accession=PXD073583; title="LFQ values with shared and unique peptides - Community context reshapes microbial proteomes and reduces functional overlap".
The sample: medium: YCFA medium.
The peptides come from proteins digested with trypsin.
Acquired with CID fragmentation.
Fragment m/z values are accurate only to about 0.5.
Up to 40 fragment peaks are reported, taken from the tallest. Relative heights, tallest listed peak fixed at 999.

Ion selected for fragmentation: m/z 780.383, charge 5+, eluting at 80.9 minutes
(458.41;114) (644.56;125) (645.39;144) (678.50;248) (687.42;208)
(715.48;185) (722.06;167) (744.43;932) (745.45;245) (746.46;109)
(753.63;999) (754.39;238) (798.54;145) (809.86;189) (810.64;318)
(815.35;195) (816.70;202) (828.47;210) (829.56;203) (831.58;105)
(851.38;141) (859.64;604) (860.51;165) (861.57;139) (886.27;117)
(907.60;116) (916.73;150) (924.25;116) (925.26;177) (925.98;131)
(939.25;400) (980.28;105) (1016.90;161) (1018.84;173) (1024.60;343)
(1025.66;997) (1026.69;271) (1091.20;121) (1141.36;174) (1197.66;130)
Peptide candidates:
- VSSIEQAIDEGYNVIVMPGYAFAEAVVETAGDNPDVK: fairly confident, 90%
Modified residues: none
Bonds covered: 10 of 36
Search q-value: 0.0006
Neutral mass: 3896.879 Da
Order not fixed by the main ion series: V1-A7, D9-V14, I15-V16, P18-A21, F22-T29, D32-N33, P34-K37
Fragment annotation:
(458.41;114) [y4] (644.56;125) [?] (645.39;144) [?] (678.50;248) [?] (687.42;208) [y6]
(715.48;185) [b7] (722.06;167) [?] (744.43;932) [y7] (745.45;245) [y7 13C] (746.46;109) [?]
(753.63;999) [b14++] (754.39;238) [?] (798.54;145) [?] (809.86;189) [?] (810.64;318) [?]
(815.35;195) [y8] (816.70;202) [?] (828.47;210) [b8] (829.56;203) [?] (831.58;105) [y16++]
(851.38;141) [?] (859.64;604) [b16++] (860.51;165) [?] (861.57;139) [?] (886.27;117) [?]
(907.60;116) [?] (916.73;150) [?] (924.25;116) [?] (925.26;177) [?] (925.98;131) [?]
(939.25;400) [?] (980.28;105) [?] (1016.90;161) [?] (1018.84;173) [?] (1024.60;343) [?]
(1025.66;997) [y20++] (1026.69;271) [?] (1091.20;121) [y21++] (1141.36;174) [?] (1197.66;130) [?]